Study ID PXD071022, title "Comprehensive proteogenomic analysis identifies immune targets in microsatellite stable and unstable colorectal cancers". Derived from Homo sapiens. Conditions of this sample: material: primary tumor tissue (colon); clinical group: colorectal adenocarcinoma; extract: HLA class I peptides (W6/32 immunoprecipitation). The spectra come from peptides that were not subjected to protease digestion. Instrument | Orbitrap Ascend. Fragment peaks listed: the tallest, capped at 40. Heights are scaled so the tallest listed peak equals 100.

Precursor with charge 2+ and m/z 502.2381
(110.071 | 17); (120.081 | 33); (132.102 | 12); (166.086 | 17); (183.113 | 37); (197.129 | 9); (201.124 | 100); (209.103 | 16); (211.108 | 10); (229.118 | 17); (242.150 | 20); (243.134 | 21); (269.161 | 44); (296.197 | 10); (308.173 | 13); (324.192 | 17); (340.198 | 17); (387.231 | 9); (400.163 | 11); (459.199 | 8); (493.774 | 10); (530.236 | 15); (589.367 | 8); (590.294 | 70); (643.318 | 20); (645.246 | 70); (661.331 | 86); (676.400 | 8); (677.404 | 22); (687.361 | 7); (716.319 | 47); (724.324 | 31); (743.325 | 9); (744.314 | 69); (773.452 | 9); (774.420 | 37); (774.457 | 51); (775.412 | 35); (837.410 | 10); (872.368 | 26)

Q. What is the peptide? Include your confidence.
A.
1) FHDMGGVQL 0.99

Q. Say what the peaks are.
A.
110.07,immonium H
120.08,immonium F
132.10,y1
242.15,y2-18
243.13,y2-17
400.16,b3
645.25,b6
716.32,a7
744.31,b7
872.37,b8
Probably mixed in: EVIASYAHL, charge 2, m/z 501.77; its peaks: b2 229.12, y2 269.16, y3 340.20, y5 590.29, y6 661.33, y7 774.42